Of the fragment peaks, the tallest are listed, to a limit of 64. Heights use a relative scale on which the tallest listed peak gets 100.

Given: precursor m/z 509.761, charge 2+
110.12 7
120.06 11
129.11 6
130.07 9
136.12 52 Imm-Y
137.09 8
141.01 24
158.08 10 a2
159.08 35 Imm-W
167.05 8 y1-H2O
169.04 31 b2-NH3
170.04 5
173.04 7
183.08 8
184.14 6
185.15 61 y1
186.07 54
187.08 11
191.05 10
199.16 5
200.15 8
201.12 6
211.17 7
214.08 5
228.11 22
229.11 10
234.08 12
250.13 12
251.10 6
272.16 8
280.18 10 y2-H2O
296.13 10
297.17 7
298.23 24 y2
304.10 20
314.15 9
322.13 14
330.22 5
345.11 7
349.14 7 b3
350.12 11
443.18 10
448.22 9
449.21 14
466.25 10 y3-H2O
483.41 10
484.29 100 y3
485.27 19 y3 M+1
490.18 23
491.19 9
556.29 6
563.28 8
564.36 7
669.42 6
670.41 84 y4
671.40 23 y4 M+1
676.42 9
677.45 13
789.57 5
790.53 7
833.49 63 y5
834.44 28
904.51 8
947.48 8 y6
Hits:
#1 ANYWWLR(+10.01) (0.99)
Monoisotopic mass: 1017.5060 Da
Matched intensity: 51%
Species: Homo sapiens
Precursor neutral mass: 1017.507 Da
Stretches of unproven order: none

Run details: The biological source of the sample is Homo sapiens. Mass spectrometer: Orbitrap Fusion. Fragment masses are of low resolution, good to about 0.5 m/z.